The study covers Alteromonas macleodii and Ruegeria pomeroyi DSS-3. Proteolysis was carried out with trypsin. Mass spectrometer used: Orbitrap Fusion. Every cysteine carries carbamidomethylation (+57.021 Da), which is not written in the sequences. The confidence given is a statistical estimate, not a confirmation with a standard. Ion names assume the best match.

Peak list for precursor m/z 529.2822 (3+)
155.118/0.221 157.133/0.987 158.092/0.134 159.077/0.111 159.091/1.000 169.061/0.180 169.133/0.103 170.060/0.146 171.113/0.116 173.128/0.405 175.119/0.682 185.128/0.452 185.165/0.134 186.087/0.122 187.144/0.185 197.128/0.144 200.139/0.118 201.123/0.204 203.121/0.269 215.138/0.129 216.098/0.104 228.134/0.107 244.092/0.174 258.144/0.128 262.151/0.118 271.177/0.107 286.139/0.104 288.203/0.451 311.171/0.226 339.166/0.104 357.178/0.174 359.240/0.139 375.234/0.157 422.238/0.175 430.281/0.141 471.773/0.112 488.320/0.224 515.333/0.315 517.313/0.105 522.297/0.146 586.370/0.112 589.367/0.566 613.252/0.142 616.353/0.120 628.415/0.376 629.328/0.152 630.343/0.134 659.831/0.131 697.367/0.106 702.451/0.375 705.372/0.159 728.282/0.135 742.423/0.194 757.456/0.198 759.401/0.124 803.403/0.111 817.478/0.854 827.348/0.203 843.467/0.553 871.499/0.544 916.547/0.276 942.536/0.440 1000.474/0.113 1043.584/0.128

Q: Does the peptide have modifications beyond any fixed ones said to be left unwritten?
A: No modification to report.

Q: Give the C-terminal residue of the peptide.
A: K, that is, lysine.

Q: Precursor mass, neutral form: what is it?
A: First m/z − 1.00728, then × 3: 1584.825 Da.

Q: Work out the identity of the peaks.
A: 742.423 [y6] | 843.467 [y7 +T] | 422.238 [y7^2] | 942.536 [y8 +V] | 471.773 [y8^2] | 1043.584 [y9 +T] | 522.297 [y9^2] | 244.092 [b3 +EGG] | 357.178 [b4 +L] | 169.061 [b2-H2O] | 339.166 [b4-H2O] | 159.077 [a2] | 216.098 [a3] | 228.134 [int(GGL)] | 159.091 [imm(W)]

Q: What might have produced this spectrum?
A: EGGLWTVTLNRPDK
Confidence: 99%
Alternative assignments: nothing close
Further peaks fit a co-eluting peptide: LANELNILR [z=2] - 175.119 [y1] | 185.128 [b2] | 288.203 [y2] | 515.333 [y4] | 628.415 [y5] | 757.456 [y6] | 871.499 [y7]